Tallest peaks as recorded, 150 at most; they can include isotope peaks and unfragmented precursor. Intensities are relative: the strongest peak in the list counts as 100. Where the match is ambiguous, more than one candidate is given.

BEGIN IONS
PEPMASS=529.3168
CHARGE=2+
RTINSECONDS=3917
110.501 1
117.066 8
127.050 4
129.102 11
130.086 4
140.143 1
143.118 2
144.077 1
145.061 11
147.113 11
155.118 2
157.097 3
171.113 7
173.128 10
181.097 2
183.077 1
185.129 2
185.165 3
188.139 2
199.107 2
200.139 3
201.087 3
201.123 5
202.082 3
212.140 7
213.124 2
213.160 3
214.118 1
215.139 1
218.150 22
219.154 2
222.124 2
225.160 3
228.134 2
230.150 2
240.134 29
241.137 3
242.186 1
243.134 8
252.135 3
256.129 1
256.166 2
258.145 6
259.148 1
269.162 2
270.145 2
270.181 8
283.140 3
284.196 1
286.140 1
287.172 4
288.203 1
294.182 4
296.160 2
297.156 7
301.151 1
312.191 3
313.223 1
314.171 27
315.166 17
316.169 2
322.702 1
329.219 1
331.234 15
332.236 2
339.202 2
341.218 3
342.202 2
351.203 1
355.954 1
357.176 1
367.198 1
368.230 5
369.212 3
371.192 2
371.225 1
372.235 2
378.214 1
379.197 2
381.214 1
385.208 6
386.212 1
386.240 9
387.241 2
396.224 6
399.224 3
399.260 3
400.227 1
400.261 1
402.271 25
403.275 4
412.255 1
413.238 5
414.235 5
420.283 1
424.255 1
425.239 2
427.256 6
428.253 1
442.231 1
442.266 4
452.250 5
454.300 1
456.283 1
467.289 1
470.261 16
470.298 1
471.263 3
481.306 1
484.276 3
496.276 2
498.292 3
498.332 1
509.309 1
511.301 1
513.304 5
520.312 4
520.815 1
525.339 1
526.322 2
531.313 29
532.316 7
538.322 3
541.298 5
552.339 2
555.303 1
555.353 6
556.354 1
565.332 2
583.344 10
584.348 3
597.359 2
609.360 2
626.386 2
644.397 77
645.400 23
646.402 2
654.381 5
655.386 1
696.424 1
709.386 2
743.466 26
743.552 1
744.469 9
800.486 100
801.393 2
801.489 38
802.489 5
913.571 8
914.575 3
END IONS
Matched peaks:
- 147.113: y1+ +K
- 218.150: y2+ +A
- 331.234: y3+ +L
- 402.271: y4+ +A
- 531.313: y5+ +E
- 644.397: y6+ +L
- 322.702: y6++
- 743.466: y7+ +V
- 372.235: y7++
- 800.486: y8+ +G
- 913.571: y9+ +L
- 145.061: b2+ +GS
- 258.145: b3+ +L
- 315.166: b4+ +G
- 414.235: b5+ +V
- 129.102: y1-H2O+
- 130.086: y1-NH3+
- 200.139: y2-H2O+
- 201.123: y2-NH3+
- 313.223: y3-H2O+
- 513.304: y5-H2O+
- 626.386: y6-H2O+
- 127.050: b2-H2O+
- 240.134: b3-H2O+
- 297.156: b4-H2O+
- 396.224: b5-H2O+
- 509.309: b6-H2O+
- 709.386: b8-H2O+
- 117.066: a2+
- 230.150: a3+
- 287.172: a4+
- 386.240: a5+
- 520.312: precursor-H2O++
- 143.118: int LG-CO
- 157.097: int GV
- 171.113: int LG
- 183.077: int EA-H2O
- 185.129: int AL
- 185.165: int VL-CO
- 201.087: int EA
- 213.160: int VL
- 215.139: int LE-CO
- 243.134: int LE
- 256.166: int ALA
- 270.181: int LGV
- 296.160: int LEA-H2O
- 314.171: int LEA
- 342.202: int VLE
- 385.208: int EALA
- 399.224: int GVLE
- 413.238: int VLEA
- 427.256: int LEAL
- 219.154: y2+ isotope
- 241.137: b3-H2O+ isotope
- 259.148: b3+ isotope
- 316.169: b4+ isotope
- 332.236: y3+ isotope
- 386.212: int EALA isotope
- 387.241: a5+ isotope
- 400.227: int GVLE isotope
- 403.275: y4+ isotope
- 520.815: precursor-H2O++ isotope
- 532.316: y5+ isotope
- 645.400: y6+ isotope
- 646.402: y6+ 2nd isotope
- 744.469: y7+ isotope
- 801.489: y8+ isotope
- 802.489: y8+ 2nd isotope
- 914.575: y9+ isotope
Candidate: GSLGVLEALAK
Probability: 99%
Chemical formula: C47H84N12O15 | Theoretical neutral mass: 1056.6179 Da | Precursor error: +1.1 ppm | Bonds covered: 9 of 10 | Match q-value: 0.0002 | Precursor neutral mass: 1056.619 Da | Termini: one end was not made by the enzyme

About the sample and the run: The protease used was trypsin. Acquired on Orbitrap Exploris 480 with HCD.